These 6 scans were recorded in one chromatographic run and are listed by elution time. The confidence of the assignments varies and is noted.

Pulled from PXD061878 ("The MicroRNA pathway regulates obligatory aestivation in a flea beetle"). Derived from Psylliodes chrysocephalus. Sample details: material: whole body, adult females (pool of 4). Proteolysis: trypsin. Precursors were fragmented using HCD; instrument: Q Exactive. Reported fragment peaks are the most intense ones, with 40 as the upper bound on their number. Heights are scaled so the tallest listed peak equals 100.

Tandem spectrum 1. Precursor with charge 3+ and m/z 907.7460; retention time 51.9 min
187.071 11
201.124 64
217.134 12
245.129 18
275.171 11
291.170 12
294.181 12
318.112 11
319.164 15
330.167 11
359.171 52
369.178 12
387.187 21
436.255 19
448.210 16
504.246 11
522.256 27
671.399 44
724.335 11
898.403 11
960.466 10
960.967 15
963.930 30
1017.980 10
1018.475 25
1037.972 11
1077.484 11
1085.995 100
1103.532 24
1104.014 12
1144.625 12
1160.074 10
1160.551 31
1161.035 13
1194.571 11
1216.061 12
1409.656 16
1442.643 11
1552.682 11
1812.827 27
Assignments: y2 = 275.171 | y11 = 1442.643 | y14 = 1812.827 | y15(2+) = 963.930 | y17(2+) = 1085.995 | b2 = 201.124 | b3 = 330.167 | b4 = 387.187 | y14-NH3(2+) = 898.403 | y17-NH3(2+) = 1077.484 | b4-H2O = 369.178 | internal PFN = 359.171
Peptide: SLEGYPFNPC[+57.0215]LTEEQYKEMEQK with an M+1 precursor
Match confidence: highly likely
Precursor neutral mass: 2720.216 Da (M+1 peak)

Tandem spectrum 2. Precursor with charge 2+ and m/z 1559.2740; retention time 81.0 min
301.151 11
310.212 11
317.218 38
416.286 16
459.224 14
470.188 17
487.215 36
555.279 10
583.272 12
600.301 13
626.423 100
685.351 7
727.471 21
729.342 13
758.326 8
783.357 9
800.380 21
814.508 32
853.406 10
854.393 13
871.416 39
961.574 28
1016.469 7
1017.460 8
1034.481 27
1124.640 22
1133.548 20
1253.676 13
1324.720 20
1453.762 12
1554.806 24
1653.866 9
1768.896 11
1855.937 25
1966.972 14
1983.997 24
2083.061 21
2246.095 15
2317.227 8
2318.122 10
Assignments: y3 = 317.218 | y4 = 416.286 | y6 = 626.423 | y7 = 727.471 | y8 = 814.508 | y9 = 961.574 | y10 = 1124.640 | y11 = 1253.676 | y12 = 1324.720 | y13 = 1453.762 | y14 = 1554.806 | y15 = 1653.866 | y16 = 1768.896 | y17 = 1855.937 | y18 = 1983.997 | y19 = 2083.061 | b5 = 487.215 | b6 = 600.301 | b7 = 729.342 | b8 = 800.380 | b9 = 871.416 | b10 = 1034.481 | b11 = 1133.548 | y18-NH3 = 1966.972 | b5-NH3 = 470.188 | b6-NH3 = 583.272 | b8-NH3 = 783.357 | b9-H2O = 853.406 | b9-NH3 = 854.393 | b10-H2O = 1016.469 | b10-NH3 = 1017.460 | a5 = 459.224 | internal SNV = 301.151 | internal PLV = 310.212
Peptide: GESNVIEAAYVQSDVTEAEYFSTPLVLGK with an M+1 precursor
Match confidence: almost certain
Precursor neutral mass: 3116.533 Da (M+1 peak)

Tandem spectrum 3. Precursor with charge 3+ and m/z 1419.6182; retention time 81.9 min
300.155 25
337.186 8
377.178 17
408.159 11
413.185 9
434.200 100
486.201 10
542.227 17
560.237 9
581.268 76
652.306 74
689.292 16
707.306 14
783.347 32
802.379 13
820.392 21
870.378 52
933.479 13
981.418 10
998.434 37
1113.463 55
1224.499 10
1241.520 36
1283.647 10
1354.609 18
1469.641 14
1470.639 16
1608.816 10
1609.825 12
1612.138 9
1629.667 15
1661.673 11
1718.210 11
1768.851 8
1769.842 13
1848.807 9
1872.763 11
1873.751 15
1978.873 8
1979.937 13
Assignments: y3 = 377.178 | y4 = 434.200 | y5 = 581.268 | y6 = 652.306 | y7 = 783.347 | y8 = 870.378 | y9 = 998.434 | y10 = 1113.463 | y11 = 1241.520 | y12 = 1354.609 | y13 = 1469.641 | y14 = 1629.667 | y17 = 1872.763 | y28(2+) = 1612.138 | y29(2+) = 1661.673 | y30(2+) = 1718.210 | b3 = 300.155 | b5 = 560.237 | b6 = 707.306 | b7 = 820.392 | b8 = 933.479 | b11 = 1283.647 | b14 = 1608.816 | b15 = 1768.851 | y9-NH3 = 981.418 | y11-NH3 = 1224.499 | b4-H2O = 413.185 | b5-H2O = 542.227 | b6-H2O = 689.292 | b7-H2O = 802.379 | internal MEF = 408.159 | internal PLDC[+57.0215] = 486.201 | y13 M+1 = 1470.639 | b14 M+1 = 1609.825 | b15 M+1 = 1769.842 | y17 M+1 = 1873.751
Peptide: EGIMEFLLVNHPLDC[+57.0215]PIC[+57.0215]DQ[+0.9840]GGEC[+57.0215]DLQDQSMAFGSDR with an M+2 precursor
Match confidence: about even
Other candidates: EGIMEFLLVNHPLDC[+57.0215]PIC[+57.0215]DQGGEC[+57.0215]DLQDQSMAFGSDR with an M+3 precursor [less likely]
Either deamidation, or the instrument picked a heavier isotope.
Precursor neutral mass: 4255.833 Da (M+2 peak)

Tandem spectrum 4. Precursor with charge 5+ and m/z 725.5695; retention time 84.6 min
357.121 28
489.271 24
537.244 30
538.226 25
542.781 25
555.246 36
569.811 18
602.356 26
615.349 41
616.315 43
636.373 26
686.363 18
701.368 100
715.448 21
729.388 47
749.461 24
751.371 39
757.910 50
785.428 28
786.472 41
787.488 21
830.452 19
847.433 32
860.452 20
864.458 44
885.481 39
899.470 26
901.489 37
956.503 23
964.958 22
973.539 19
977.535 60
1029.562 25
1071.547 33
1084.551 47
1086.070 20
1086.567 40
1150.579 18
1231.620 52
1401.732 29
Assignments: y7 = 785.428 | y8 = 899.470 | y10 = 1084.551 | y10(2+) = 542.781 | y11 = 1231.620 | y11(2+) = 616.315 | y13 = 1401.732 | y13(2+) = 701.368 | y14(2+) = 757.910 | y17(2+) = 901.489 | y20(3+) = 686.363 | y22(2+) = 1086.070 | y23(2+) = 1150.579 | b6 = 555.246 | b8 = 751.371 | b9 = 864.458 | b10 = 977.535 | b6-H2O = 537.244 | b6-NH3 = 538.226 | b9-NH3 = 847.433 | y22(2+) M+1 = 1086.567
Peptide: NNPGTAPVILWC[+57.0215]EGGPSASSLLGLFGQNGPFSLHK with an M+1 precursor
Match confidence: highly likely
Precursor neutral mass: 3622.811 Da (M+1 peak)

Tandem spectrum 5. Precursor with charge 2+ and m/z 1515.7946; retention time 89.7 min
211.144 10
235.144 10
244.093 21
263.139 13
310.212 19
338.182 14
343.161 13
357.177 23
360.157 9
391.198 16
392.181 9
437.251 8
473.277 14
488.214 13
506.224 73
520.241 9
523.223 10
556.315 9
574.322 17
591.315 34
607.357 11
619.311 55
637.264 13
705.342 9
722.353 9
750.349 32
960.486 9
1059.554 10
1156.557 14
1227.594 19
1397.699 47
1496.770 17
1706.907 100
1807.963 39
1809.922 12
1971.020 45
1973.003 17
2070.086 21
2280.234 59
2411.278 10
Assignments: y2 = 338.182 | y3 = 437.251 | y5 = 607.357 | y9 = 1156.557 | y10 = 1227.594 | y12 = 1397.699 | y13 = 1496.770 | y15 = 1706.907 | y16 = 1807.963 | y17 = 1971.020 | y18 = 2070.086 | y20 = 2280.234 | y21 = 2411.278 | b2 = 263.139 | b3 = 391.198 | b4 = 506.224 | b5 = 619.311 | b6 = 750.349 | b8 = 960.486 | b9 = 1059.554 | b4-H2O = 488.214 | a2 = 235.144 | a5 = 591.315 | a6 = 722.353 | internal PI = 211.144 | internal QD = 244.093 | internal PIV = 310.212 | internal VQD = 343.161 | internal QDI = 357.177 | internal DIM = 360.157 | internal PIVY = 473.277 | internal PIVYT = 574.322
Peptide: YVQDIMPIVYTPIVGLAC[+57.0215]QNFGLVYR with an M+1 precursor
Match confidence: almost certain
Precursor neutral mass: 3029.575 Da (M+1 peak)

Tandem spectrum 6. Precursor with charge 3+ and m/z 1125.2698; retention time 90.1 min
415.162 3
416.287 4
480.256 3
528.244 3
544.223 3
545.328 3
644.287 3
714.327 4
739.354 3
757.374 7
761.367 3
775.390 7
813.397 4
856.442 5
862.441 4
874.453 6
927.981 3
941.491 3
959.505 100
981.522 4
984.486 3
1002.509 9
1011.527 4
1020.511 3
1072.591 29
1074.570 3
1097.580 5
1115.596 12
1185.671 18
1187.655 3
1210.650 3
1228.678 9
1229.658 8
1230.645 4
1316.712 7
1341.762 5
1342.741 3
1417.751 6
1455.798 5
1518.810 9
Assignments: y4 = 416.287 | y5 = 545.328 | y9 = 959.505 | y9(2+) = 480.256 | y10 = 1072.591 | y11 = 1185.671 | y12 = 1316.712 | y13 = 1417.751 | y14 = 1518.810 | b8 = 775.390 | b9 = 874.453 | b10 = 1002.509 | b11 = 1115.596 | b12 = 1228.678 | b13 = 1341.762 | b14 = 1455.798 | y9-H2O = 941.491 | b8-H2O = 757.374 | b9-H2O = 856.442 | b11-H2O = 1097.580 | internal PSTEE = 544.223
Peptide: ISTGETSVVQLLLNGQDVTTMLLPSTEEGLVK with an M+1 precursor
Match confidence: highly likely
Precursor neutral mass: 3372.788 Da (M+1 peak)